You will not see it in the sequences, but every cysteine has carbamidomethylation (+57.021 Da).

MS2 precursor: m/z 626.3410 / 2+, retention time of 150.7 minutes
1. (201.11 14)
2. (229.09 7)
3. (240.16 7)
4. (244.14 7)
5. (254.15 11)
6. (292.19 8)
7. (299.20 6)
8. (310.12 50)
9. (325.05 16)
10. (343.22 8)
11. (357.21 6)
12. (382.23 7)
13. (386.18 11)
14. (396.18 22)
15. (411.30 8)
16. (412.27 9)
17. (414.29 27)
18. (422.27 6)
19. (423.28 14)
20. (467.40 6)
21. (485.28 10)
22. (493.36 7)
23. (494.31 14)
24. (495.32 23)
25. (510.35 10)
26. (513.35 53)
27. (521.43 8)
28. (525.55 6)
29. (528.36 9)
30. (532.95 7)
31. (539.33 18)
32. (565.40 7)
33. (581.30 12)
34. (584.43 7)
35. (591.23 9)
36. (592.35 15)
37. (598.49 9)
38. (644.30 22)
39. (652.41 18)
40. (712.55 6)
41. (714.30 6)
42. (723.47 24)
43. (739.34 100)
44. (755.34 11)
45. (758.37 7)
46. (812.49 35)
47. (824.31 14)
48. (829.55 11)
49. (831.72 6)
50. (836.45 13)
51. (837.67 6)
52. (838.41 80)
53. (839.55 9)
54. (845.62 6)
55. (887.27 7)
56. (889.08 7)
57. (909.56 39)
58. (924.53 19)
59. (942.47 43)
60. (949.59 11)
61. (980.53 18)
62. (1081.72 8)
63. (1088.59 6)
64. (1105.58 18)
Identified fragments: 310.12: y2 +YK, 423.28: y3 +L, 494.31: y4 +A, 739.34: y6 +MN, 838.41: y7 +V, 909.56: y8 +A, 980.53: y9 +A, 1081.72: y10 +T, 343.22: b4, 414.29: b5 +A, 513.35: b6 +V, 644.30: b7 +M, 758.37: b8 +N, 829.55: b9 +A, 942.47: b10 +L, 1105.58: b11 +Y, 292.19: y2-H2O, 591.23: y5-NH3, 254.15: b3-H2O, 396.18: b5-H2O, 495.32: b6-H2O, 812.49: b9-NH3, 924.53: b10-H2O, 1088.59: b11-NH3, 244.14: a3, 386.18: a5, 485.28: a6, 839.55: y7 isotope
Interpretation: GITAAVMNALYK
Match probability: 0.90
Theoretical neutral mass: 1250.6693 Da
Mass error: -1.5 ppm
Share of listed intensity explained: 67%

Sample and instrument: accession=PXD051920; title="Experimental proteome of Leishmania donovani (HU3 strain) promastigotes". Taxonomy: Leishmania donovani. Sample conditions: strain: HU3; material: promastigote cells; time: mid-logarithmic growth phase; medium: RPMI with 10% fetal bovine serum and hemin. Protease used: trypsin. The peptides were measured on LTQ Orbitrap Velos. MS2 resolution: low (0.5 m/z tolerance).